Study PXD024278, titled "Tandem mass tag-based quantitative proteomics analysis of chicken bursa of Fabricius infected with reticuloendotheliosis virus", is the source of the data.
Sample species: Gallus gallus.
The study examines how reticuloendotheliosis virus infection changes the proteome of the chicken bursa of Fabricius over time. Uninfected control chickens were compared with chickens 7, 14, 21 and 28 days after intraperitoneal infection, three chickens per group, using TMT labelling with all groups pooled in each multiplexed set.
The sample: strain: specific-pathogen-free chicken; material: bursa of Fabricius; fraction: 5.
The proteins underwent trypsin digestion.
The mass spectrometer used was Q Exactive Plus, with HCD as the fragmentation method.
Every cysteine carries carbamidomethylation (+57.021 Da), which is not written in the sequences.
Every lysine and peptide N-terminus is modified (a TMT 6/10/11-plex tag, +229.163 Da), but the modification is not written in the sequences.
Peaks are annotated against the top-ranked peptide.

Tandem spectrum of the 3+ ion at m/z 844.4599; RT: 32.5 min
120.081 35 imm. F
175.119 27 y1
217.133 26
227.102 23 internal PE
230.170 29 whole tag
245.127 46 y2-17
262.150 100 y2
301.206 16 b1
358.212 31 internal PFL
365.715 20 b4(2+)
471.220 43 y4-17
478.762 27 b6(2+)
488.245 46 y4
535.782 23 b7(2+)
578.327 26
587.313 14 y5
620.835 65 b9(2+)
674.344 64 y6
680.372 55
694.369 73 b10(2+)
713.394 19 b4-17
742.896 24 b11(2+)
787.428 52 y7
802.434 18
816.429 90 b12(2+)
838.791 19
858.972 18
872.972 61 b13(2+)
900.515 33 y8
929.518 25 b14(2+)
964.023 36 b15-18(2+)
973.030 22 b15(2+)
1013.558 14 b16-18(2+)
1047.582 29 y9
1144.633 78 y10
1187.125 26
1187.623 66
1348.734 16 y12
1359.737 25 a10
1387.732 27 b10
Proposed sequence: ALCRPENIGFPFLISVPESR
Conf.: 99%
PTMs: only the fixed ones
Error: +0.4 ppm
Bond coverage: 15 of 19
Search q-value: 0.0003
From protein: Ubiquitin carboxyl-terminal hydrolase 19 (USP19, A0A8V0ZMH9)
Location: 927-946
Organism: Gallus gallus
Measured neutral mass: 2530.358 Da
Order taken from the database: L2-R4, P5-E6, P17-E18